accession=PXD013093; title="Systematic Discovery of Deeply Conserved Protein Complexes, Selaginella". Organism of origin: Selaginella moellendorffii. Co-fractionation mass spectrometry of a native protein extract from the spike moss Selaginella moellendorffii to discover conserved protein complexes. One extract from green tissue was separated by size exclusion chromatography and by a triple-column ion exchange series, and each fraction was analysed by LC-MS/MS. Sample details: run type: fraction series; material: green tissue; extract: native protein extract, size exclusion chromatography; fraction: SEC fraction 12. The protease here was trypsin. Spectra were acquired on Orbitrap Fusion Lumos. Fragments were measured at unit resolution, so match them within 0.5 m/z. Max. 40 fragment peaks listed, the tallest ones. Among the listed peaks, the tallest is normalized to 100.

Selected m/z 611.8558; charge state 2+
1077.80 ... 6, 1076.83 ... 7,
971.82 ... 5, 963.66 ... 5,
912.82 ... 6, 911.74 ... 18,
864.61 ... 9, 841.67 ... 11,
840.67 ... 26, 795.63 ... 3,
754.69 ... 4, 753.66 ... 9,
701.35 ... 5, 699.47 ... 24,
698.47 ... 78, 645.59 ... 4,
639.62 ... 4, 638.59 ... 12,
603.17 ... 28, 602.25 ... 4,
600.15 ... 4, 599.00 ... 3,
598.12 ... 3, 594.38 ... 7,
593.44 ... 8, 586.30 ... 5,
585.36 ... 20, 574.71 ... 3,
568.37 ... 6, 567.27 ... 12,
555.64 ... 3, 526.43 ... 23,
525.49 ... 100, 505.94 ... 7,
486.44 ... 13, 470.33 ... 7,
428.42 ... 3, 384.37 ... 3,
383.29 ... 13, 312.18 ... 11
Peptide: (+42.01)-AVVASDLPPALK (very high, 99%)
Mods: acetylation on the N-terminus
Calculated monoisotopic mass: 1221.6969 Da
Precursor error: +0.1 ppm
Share of listed intensity explained: 86%
Bond coverage: 10 of 11
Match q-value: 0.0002
Organism: Selaginella moellendorffii
Measured neutral mass: 1221.697 Da
Order taken from the database: P9-A10
Fragment assignments: [(312.18, "b(3)"), (383.29, "b(4)"), (384.37, "b(4) 13C"), (428.42, "y(4)"), (470.33, "b(5)"), (505.94, "y(10)^2"), (525.49, "y(5)"), (526.43, "y(5) 13C"), (555.64, "y(11)^2"), (567.27, "b(6)-H2O"), (585.36, "b(6)"), (586.30, "b(6) 13C"), (603.17, "prec-H2O^2"), (638.59, "y(6)"), (639.62, "y(6) 13C"), (698.47, "b(7)"), (699.47, "b(7) 13C"), (753.66, "y(7)"), (754.69, "y(7) 13C"), (795.63, "b(8)"), (840.67, "y(8)"), (841.67, "y(8) 13C"), (864.61, "a(9)"), (911.74, "y(9)"), (912.82, "y(9) 13C"), (963.66, "b(10)"), (1076.83, "b(11)")]